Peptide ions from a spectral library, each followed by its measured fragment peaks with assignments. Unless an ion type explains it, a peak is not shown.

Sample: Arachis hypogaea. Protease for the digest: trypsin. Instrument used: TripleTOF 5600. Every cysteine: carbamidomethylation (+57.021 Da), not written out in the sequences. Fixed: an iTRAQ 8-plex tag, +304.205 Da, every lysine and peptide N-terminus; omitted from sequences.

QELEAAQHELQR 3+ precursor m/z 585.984
{110.068, 999} imm. H
{416.258, 275} y3
{433.263, 373} b1
{534.308, 238} a2
{562.303, 550} b2
{675.406, 272} b3
{682.377, 614} y5
{804.435, 614} b4
{875.472, 155} b5
{946.521, 178} b6
Confidence: very strong

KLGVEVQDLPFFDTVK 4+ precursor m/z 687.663
{305.211, 504} whole tag
{451.317, 999} y1
{503.850, 186} b4++
{550.377, 171} y2
{617.910, 156} b6++
{739.439, 656} b8++
{766.467, 278} y4
{907.610, 186} b3
{913.540, 326} y5
{1135.728, 453} b5
Confidence: very strong